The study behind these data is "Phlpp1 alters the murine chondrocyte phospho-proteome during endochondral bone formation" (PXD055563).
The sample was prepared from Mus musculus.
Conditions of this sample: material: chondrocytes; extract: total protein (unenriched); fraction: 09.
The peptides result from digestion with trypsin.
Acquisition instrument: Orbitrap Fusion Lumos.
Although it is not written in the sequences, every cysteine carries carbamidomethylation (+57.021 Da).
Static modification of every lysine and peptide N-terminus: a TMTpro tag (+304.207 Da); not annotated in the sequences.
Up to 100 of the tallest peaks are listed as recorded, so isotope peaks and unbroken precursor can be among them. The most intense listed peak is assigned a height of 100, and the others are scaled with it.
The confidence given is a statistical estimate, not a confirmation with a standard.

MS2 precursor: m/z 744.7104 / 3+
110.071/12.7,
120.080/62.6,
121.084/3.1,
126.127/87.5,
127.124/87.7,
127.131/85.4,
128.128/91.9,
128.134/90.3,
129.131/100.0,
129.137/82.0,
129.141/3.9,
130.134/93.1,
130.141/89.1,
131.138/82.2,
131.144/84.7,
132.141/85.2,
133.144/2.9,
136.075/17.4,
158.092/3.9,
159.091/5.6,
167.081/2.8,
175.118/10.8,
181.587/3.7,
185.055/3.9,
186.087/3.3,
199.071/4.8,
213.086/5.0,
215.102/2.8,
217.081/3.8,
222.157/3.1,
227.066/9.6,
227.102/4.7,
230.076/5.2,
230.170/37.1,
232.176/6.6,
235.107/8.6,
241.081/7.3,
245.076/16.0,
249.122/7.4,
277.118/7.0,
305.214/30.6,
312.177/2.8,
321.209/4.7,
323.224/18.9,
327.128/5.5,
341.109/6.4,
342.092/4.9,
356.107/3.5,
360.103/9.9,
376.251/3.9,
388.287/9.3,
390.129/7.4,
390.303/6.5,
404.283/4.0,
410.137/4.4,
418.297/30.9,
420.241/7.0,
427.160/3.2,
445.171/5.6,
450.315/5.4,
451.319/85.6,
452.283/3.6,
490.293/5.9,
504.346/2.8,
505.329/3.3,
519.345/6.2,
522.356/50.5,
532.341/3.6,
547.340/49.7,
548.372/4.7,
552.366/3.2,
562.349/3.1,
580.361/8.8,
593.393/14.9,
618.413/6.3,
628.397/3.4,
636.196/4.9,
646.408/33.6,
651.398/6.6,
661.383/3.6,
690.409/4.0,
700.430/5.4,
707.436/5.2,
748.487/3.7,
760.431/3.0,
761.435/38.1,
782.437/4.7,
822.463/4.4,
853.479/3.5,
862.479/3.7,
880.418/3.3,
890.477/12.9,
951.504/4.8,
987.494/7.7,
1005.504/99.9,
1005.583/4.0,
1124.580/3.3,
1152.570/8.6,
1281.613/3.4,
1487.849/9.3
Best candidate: LEVDEDFEEDNAAK
Confidence: secure
Formula: C84[13C]14H152N18[15N]4O36; Theoretical neutral mass: 2231.1091 Da; Mass error: +0.1 ppm; Cleavages seen: 13 of 13; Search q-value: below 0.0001; Order not fixed by the main ion series: none
Assignments: 129.131: tag reporter; 1005.504: b6; 130.134: tag reporter; 128.128: tag reporter; 128.134: tag reporter; 130.141: tag reporter; 127.124: tag reporter; 126.127: tag reporter; 451.319: y1; 127.131: tag reporter; 132.141: tag reporter; 131.144: tag reporter; 131.138: tag reporter; 129.137: tag reporter; 120.080: imm F; 522.356: y2; 547.340: b2; 761.435: b4; 646.408: b3; 418.297: b1; 305.214: tag ion; 245.076: int DE; 593.393: y3; 890.477: b5; 360.103: int DED; 227.066: int DE-H2O; 1152.570: b7; 987.494: b6-H2O; 249.122: int FE-CO; 277.118: int FE; 390.303: a1; 618.413: a3; 519.345: a2; 707.436: y4; 230.076: int DN; 342.092: int DED-H2O; 951.504: y6; 822.463: y5; 690.409: y4-NH3; 129.141: tag reporter; 158.092: int NA-CO; 217.081: int DE-CO; 862.479: a5; 1281.613: b8; 628.397: b3-H2O; 1124.580: a7; 505.329: y2-NH3; 186.087: int NA; 121.084: imm F M+1; 133.144: tag reporter; 215.102: int VD; 504.346: y2-H2O